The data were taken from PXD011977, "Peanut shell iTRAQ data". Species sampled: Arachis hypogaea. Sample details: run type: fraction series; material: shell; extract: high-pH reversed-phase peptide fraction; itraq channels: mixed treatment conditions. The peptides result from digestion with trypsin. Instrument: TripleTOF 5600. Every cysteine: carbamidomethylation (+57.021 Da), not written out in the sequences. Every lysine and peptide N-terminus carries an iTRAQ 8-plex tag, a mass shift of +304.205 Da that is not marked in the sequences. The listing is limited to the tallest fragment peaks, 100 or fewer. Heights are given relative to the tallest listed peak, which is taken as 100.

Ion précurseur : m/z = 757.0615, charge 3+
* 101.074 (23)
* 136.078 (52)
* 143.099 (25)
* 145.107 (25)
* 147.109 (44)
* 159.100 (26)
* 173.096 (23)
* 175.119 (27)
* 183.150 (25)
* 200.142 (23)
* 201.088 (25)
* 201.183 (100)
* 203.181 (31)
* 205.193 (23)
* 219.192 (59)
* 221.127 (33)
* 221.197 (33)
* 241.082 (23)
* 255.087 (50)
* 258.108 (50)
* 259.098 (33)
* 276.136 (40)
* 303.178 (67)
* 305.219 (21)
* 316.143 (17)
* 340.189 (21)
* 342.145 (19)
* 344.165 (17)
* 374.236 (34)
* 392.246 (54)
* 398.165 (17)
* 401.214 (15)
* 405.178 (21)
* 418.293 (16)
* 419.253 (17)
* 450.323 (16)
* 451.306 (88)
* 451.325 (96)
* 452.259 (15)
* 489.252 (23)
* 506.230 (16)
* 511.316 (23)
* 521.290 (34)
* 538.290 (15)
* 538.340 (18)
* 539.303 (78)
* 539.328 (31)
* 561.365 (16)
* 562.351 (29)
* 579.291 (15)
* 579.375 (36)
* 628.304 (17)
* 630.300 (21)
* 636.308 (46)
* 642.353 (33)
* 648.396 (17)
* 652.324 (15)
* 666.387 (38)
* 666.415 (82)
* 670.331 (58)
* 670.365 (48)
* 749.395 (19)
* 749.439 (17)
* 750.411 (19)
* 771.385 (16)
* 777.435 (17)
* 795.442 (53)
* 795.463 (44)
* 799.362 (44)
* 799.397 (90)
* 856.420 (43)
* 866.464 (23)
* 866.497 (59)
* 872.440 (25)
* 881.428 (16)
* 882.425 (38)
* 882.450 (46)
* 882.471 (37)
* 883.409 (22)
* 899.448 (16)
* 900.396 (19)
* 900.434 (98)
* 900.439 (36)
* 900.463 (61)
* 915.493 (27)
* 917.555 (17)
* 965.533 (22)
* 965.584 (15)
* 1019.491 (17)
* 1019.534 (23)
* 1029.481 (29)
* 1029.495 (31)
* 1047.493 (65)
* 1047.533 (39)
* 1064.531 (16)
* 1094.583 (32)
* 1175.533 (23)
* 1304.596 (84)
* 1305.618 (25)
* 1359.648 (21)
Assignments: 451.33 y1 +K, 579.38 y2 +Q, 666.42 y3 +S, 795.44 y4 +E, 866.50 y5 +A, 1094.58 y7 +EV, 392.25 b1 +S, 539.30 b2 +F, 670.37 b3 +M, 799.40 b4 +E, 900.44 b5 +T, 1047.49 b6 +F, 1304.60 b8 +QE, 561.37 y2-H2O, 562.35 y2-NH3, 648.40 y3-H2O, 777.44 y4-H2O, 882.43 b5-H2O, 1029.50 b6-H2O, 511.32 a2, 642.35 a3, 872.44 a5, 405.18 internal FQE
Sequences that fit:
1) SFMETFQEVAESQK (prob. 99%)
Elemental formula: C86[13C]14H157N23[15N]2O32S
Calculated monoisotopic mass: 2268.1558 Da
Order not shown by the fragments: none